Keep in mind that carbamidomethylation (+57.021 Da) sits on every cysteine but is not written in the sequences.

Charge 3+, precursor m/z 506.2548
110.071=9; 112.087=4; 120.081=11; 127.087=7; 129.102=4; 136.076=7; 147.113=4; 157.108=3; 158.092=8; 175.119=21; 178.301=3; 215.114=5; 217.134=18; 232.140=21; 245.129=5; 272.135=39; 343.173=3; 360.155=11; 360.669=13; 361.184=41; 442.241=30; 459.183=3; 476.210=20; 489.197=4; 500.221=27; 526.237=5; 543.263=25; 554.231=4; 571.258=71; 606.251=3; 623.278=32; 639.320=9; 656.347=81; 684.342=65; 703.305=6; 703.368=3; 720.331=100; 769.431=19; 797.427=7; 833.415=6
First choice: RDGNGAIIPFDEGR [99%]
Chemical formula: C64H101N21O22
Precursor error: -0.3 ppm
Bond coverage: 10 of 13
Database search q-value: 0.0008
Order not fixed by the main ion series: R1-D2, G3-G5
Explained peaks:
175.119: y1
232.140: y2
361.184: y3
476.210: y4
623.278: y5
720.331: y6
360.669: y6^2
833.415: y7
272.135: b2
500.221: b5
571.258: b6
684.342: b7
797.427: b8
157.108: y1-H2O
158.092: y1-NH3
215.114: y2-NH3
343.173: y3-H2O
459.183: y4-NH3
606.251: y5-NH3
703.305: y6-NH3
554.231: b6-NH3
543.263: a6
656.347: a7
769.431: a8
217.134: int. PF-CO
245.129: int. PF
360.155: int. PFD
489.197: int. PFDE
112.087: imm R-NH3
120.081: imm F

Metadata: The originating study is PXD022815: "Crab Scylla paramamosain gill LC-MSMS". In terms of species, the sample is from Scylla paramamosain. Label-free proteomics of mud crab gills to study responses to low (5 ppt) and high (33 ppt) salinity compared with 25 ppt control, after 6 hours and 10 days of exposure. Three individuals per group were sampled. The digesting enzyme was trypsin. These are HCD spectra acquired on Orbitrap Fusion Lumos.